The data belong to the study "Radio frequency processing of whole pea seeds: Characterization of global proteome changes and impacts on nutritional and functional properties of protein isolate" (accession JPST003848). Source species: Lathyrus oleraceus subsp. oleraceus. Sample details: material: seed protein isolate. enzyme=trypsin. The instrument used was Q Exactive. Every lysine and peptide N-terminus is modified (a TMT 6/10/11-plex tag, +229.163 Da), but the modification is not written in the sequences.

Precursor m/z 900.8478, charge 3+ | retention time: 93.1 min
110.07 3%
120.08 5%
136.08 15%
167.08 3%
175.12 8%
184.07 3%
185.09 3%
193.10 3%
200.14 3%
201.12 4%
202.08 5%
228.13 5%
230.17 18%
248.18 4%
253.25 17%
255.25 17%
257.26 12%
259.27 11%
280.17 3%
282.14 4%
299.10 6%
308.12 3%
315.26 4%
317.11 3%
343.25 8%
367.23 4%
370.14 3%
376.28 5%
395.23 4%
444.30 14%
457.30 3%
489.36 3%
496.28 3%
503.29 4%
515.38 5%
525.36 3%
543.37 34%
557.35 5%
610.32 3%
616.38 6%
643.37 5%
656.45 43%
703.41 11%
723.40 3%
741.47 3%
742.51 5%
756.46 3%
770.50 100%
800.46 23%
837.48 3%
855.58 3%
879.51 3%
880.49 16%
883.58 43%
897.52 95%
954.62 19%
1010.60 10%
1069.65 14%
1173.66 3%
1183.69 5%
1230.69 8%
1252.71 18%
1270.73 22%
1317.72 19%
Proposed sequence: LTVLNIADNSISGYLPPSLTNLR
Conf.: 99%
Next best: none close
Mods: only the fixed ones
Elemental formula: C118[13C]4H203N30[15N]O37
Share of listed intensity explained: 85%
Interpreted peaks: {"y1": 175.12, "y4": 503.29, "y5": 616.38, "y6": 703.41, "y7": 800.46, "y8": 897.52, "y9": 1010.60, "y10": 1173.66, "y11": 1230.69, "y12": 1317.72, "b1": 343.25, "b2": 444.30, "b3": 543.37, "b4": 656.45, "b5": 770.50, "b6": 883.58, "b7": 954.62, "b8": 1069.65, "b9": 1183.69, "b10": 1270.73, "y8-H2O": 879.51, "y8-NH3": 880.49, "b3-H2O": 525.36, "b10-H2O": 1252.71, "a1": 315.26, "a3": 515.38, "a5": 742.51, "a6": 855.58, "int PS-H2O": 167.08, "int NS-H2O": 184.07, "int PS": 185.09, "int LN-CO": 200.14, "int TV": 201.12, "int NS": 202.08, "int LN": 228.13, "int PPS": 282.14, "int DNS-H2O": 299.10, "int SGY": 308.12, "int DNS": 317.11, "int LPPS": 395.23, "int PPSLT": 496.28, "int PPSLTN": 610.32, "Y immonium": 136.08, "cleaved tag": 230.17}